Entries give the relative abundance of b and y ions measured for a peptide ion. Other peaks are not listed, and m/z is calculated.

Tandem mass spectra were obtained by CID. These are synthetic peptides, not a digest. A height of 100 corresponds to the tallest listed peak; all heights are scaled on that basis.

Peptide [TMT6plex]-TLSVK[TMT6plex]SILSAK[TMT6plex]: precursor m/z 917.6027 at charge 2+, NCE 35
331.218	32	b1
376.276	100	y1
424.276	6	y6²⁺
444.302	18	b2
447.313	29	y2
494.334	6	b5²⁺
531.334	21	b3
534.345	65	y3
537.850	9	b6²⁺
594.392	6	b7²⁺
602.905	35	y7²⁺
630.402	12	b4
647.429	53	y4
650.934	26	b8²⁺
652.439	18	y8²⁺
694.450	15	b9²⁺
695.955	21	y9²⁺
729.968	21	b10²⁺
752.497	29	y10²⁺
760.513	41	y5
847.545	82	y6
987.660	79	b5
1074.692	24	b6
1187.776	35	b7
1204.803	62	y7
1300.860	76	b8
1303.871	12	y8
1387.892	32	b9
1390.903	56	y9
1458.930	47	b10
1503.987	18	y10

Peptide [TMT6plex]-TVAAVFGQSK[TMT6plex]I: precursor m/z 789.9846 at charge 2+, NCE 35
331.218	9	b1
430.286	26	b2
489.360	5	y2
501.323	22	b3
572.361	35	b4
575.345	1	y9²⁺
576.392	11	y3
671.429	34	b5
704.450	6	y4
724.437	33	b10²⁺
761.472	100	y5
818.497	15	b6
875.519	7	b7
908.540	43	y6
1003.577	8	b8
1007.609	19	y7
1078.646	19	y8
1090.609	4	b9
1149.683	20	y9
1248.751	9	y10

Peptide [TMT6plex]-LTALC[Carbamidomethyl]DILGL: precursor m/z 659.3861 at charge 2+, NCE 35
302.207	32	y3
343.254	5	b1
515.339	5	b3
530.318	5	y5
628.423	21	b4
690.349	11	y6
788.454	11	b5
903.481	32	b6
1016.565	100	b7
1129.649	11	b8
1186.670	5	b9

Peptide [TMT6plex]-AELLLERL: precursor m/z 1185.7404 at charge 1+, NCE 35
417.246	2	y3
430.250	29	b2
530.330	5	y4
543.334	52	b3
643.414	23	y5
656.418	87	b4
756.498	78	y6
769.502	68	b5
885.540	4	y7
898.545	100	b6
1054.646	68	b7

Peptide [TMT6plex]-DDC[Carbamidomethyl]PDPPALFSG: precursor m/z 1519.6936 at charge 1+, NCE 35
460.224	6	b2
620.255	5	b3
688.366	16	y7
717.307	1	b4
832.334	100	b5
900.446	2	y9
929.387	1	b6
1060.477	3	y10
1097.477	3	b8
1210.561	6	b9
1357.630	5	b10
1444.662	2	b11

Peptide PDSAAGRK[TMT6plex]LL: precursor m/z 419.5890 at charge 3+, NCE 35
213.087	15	b2
300.119	4	b3
371.156	2	b4
408.287	11	y5²⁺
443.805	20	y6²⁺
479.324	13	y7²⁺
506.790	1	b8²⁺
522.840	100	y8²⁺
563.333	2	b9²⁺
580.353	70	y9²⁺

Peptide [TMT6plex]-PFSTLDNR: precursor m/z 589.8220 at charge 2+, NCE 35
175.119	2	y1
289.162	59	y2
404.189	1	y3
474.291	3	b2
517.273	1	y4
561.323	4	b3
618.321	1	y5
662.371	3	b4
705.353	2	y6
775.455	5	b5
852.421	1	y7
890.482	100	b6
1004.525	3	b7